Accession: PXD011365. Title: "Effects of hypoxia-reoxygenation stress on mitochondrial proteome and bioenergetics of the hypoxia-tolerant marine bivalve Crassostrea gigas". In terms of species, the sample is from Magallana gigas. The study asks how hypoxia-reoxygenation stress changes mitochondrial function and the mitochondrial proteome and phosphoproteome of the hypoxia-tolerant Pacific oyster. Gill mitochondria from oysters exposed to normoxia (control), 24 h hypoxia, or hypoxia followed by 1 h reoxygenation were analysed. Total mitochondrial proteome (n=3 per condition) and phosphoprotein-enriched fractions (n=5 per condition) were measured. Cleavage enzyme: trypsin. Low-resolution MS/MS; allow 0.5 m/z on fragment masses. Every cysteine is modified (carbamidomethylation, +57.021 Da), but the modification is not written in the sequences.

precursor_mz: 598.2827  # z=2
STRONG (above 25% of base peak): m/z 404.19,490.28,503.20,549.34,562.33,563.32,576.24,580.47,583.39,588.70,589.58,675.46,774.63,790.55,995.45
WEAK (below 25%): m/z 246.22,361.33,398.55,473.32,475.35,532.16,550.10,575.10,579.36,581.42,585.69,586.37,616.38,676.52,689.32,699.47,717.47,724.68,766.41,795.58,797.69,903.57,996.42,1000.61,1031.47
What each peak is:
- 246.22: y2 +AR
- 361.33: y3 +D
- 490.28: y4 +E
- 766.41: y6 +YL
- 995.45: y8 +DN
- 473.32: y4-NH3
- 586.37: y5-NH3
- 576.24: b5-NH3
- 689.32: b6-NH3
- 589.58: p-H2O++
- 996.42: y8 isotope
Matches:
1) SIDNYLEDAR (99%)
Modifications: none
Calculated mass: 1194.5517 Da
Backbone bonds with an ion: 5 of 9
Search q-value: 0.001
Neutral mass: 1194.551 Da
Order not shown by the fragments: S1-I2, D3-N4, Y5-L6, A9-R10